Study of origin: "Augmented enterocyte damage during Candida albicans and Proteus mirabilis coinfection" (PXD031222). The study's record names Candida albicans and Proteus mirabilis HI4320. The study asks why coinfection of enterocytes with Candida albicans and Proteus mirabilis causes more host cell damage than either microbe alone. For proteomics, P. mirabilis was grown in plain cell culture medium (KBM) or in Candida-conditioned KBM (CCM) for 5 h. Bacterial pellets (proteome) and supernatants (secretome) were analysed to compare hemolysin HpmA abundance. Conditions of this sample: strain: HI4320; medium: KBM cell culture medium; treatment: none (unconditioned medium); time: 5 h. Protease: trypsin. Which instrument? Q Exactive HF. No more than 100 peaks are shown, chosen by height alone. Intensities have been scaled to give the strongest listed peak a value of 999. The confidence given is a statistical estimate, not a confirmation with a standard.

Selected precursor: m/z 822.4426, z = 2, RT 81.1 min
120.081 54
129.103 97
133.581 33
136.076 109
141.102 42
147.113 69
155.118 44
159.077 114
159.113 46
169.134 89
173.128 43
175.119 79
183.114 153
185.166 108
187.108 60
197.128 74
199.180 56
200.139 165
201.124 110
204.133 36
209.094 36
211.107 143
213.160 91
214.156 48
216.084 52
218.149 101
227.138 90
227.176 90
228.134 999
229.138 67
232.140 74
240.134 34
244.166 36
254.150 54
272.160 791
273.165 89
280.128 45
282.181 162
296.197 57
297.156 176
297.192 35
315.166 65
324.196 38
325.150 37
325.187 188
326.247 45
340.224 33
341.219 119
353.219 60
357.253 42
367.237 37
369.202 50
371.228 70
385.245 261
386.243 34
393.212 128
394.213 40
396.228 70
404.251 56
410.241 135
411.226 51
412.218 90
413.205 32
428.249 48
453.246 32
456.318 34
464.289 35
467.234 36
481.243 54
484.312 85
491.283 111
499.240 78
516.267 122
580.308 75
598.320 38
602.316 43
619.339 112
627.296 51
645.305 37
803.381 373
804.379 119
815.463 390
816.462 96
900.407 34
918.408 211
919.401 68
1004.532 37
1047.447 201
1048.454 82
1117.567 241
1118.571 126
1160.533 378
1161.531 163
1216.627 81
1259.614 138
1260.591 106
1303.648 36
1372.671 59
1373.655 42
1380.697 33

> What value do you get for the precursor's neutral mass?
That works out to 1642.871 Da: (m/z − 1.00728) × 2.

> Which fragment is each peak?
129.10 -> y1-H2O, 147.11 -> y1, 200.14 -> a2, 201.12 -> y2-NH3, 211.11 -> b2-NH3, 218.15 -> y2, 228.13 -> b2, 229.14 -> b2 iso1, 297.16 -> internal NLS-H2O, 315.17 -> internal NLS, 324.20 -> b3-NH3, 325.19 -> internal PVQ, 341.22 -> b3, 386.24 -> y4-H2O, 404.25 -> y4, 410.24 -> b4-H2O, 411.23 -> b4-NH3, 412.22 -> internal PVQS, 428.25 -> b4, 491.28 -> y5, 598.32 -> internal PVQSSV, 602.32 -> y6-NH3, 619.34 -> y6, 815.46 -> y8, 816.46 -> y8 iso1, 1117.57 -> y12, 1118.57 -> y12 iso1, 1216.63 -> y13

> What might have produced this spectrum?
{"LNLSVGGGMPVQSSVAK": "99%"}
Probable second peptide in the scan: SAILVLEDGTEFHGR (2+), giving 159.08 -> b2, 175.12 -> y1, 232.14 -> y2, 272.16 -> b3, 369.20 -> y3, 385.25 -> b4, 484.31 -> b5, 516.27 -> y4, 803.38 -> y7, 918.41 -> y8, 1047.45 -> y9, 1160.53 -> y10